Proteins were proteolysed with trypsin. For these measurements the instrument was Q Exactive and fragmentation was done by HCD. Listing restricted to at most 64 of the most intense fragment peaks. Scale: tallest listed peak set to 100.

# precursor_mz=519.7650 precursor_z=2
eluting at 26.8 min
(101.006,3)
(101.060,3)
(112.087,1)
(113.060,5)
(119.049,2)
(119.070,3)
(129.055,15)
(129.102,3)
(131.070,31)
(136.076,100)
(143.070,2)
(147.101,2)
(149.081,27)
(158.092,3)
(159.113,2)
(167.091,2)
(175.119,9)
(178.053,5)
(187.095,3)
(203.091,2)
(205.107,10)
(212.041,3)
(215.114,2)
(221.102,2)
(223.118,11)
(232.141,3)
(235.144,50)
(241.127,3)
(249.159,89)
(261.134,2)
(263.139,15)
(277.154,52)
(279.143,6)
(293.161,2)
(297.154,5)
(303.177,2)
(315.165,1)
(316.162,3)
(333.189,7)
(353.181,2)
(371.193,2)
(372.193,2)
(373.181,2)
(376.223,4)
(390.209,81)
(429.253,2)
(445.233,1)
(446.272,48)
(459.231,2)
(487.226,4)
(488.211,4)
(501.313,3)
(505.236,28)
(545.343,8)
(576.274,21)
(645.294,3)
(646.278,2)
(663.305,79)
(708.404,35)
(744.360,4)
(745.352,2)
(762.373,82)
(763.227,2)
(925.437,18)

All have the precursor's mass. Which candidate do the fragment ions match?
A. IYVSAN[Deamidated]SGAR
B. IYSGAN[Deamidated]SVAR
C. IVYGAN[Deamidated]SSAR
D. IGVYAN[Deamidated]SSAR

Which one? A, IYVSAN[Deamidated]SGAR.

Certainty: confident
Identified fragments: 175.119 [y1 +R], 303.177 [y3 +GA], 390.209 [y4 +S], 505.236 [y5 +N[Deamidated]], 576.274 [y6 +A], 663.305 [y7 +S], 762.373 [y8 +V], 925.437 [y9 +Y], 277.154 [b2 +IY], 376.223 [b3 +V], 158.092 [y1-17], 373.181 [y4-17], 487.226 [y5-18], 488.211 [y5-17], 645.294 [y7-18], 646.278 [y7-17], 744.360 [y8-18], 745.352 [y8-17], 249.159 [a2], 235.144 [int(YV-28)], 263.139 [int(YV)], 112.087 [R-17 immonium], 136.076 [Y immonium]